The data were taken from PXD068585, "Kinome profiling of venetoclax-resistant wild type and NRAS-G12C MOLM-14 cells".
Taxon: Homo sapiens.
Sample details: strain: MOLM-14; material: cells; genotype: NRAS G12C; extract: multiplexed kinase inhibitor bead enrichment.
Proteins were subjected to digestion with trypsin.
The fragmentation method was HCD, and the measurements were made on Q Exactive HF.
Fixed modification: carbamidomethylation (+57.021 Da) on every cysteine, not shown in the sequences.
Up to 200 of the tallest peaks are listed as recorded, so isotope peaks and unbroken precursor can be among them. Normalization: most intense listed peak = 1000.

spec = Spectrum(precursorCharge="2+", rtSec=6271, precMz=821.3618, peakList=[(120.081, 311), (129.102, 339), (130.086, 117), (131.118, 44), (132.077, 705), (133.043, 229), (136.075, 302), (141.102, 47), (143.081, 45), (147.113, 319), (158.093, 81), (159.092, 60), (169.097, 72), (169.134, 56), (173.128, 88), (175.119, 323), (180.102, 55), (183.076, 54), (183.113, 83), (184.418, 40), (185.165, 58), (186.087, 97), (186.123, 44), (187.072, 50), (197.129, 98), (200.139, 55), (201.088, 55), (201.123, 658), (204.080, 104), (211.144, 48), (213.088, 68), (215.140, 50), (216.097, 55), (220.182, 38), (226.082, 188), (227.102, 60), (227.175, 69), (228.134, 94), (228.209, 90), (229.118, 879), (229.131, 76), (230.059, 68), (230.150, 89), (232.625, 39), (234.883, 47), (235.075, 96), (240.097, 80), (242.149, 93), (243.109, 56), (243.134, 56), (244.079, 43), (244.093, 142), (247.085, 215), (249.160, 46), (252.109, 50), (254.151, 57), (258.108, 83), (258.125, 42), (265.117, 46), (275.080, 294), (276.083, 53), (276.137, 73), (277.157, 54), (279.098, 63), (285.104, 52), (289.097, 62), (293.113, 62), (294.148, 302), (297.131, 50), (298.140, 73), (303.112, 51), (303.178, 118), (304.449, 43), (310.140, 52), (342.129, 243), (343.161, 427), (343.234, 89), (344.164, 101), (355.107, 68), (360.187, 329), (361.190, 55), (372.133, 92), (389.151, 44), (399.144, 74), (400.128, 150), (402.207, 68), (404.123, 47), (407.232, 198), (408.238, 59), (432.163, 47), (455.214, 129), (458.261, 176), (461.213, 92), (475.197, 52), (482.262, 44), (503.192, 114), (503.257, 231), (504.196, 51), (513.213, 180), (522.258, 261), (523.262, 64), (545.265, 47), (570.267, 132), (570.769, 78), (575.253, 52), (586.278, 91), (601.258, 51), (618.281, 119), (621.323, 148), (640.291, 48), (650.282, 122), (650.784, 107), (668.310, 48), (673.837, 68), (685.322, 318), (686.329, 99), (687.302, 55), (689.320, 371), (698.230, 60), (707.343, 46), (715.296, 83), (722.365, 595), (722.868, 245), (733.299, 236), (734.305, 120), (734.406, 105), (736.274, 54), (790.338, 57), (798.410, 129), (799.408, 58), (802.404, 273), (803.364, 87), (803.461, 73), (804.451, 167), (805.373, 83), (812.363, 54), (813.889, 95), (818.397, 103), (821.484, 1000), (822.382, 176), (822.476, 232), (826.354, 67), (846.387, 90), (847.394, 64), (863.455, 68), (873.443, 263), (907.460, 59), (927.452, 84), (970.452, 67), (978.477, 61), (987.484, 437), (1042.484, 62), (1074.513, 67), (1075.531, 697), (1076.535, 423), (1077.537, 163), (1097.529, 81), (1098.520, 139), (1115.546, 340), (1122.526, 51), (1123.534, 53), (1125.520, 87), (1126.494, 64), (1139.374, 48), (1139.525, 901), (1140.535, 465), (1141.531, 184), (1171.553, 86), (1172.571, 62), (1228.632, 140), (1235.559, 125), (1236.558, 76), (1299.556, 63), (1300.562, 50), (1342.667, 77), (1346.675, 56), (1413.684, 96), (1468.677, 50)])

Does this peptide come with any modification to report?
Yes. Modification list: oxidation on M12.

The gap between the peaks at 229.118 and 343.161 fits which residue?
The interval measures 114.043 and matches asparagine (N), residue mass 114.043.

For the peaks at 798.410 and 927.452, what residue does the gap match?
They sit 129.042 apart, and that matches glutamate (E) (residue mass 129.043).

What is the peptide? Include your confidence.
1. VENCPDELYDIM(ox)K (99%)

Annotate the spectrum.
y1 (147.113) | y2 (294.148) | y3 (407.232) | y4 (522.258) | y5 (685.322) | y6 (798.410) | y7 (927.452) | y8 (1042.484) | y9 (1139.525) | y9^2 (570.267) | y10 (1299.556) | y10^2 (650.282) | b2 (229.118) | b3 (343.161) | b4 (503.192) | y1-18 (129.102) | y1-17 (130.086) | y2-64 (230.150) | y2-18 (276.137) | y3-64 (343.234) | y4-64 (458.261) | y5-64 (621.323) | y6-64 (734.406) | y7-64 (863.455) | y8-64 (978.477) | y9-64 (1075.531) | y10-64 (1235.559) | y10-64^2 (618.281) | a2 (201.123) | a4 (475.197) | precursor-18^2 (812.363) | internal PDE (342.129) | internal NCP (372.133) | internal ENC (404.123) | internal PDEL (455.214) | internal PDELYD (733.299) | C(cam) immonium (133.043) | Y immonium (136.075) | b3 M+1 (344.164) | y3 M+1 (408.238) | b4 M+1 (504.196) | y4 M+1 (523.262) | y9^2 M+1 (570.769) | y10^2 M+1 (650.784) | y5 M+1 (686.329) | internal PDELYD M+1 (734.305) | y6 M+1 (799.408) | y9-64 M+1 (1076.535) | y9-64 M+2 (1077.537) | y9 M+1 (1140.535) | y9 M+2 (1141.531) | y10-64 M+1 (1236.558) | y10 M+1 (1300.562)

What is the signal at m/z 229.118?
The peak at m/z 229.118 is b2: the first 2 residues (VE), charge 1+.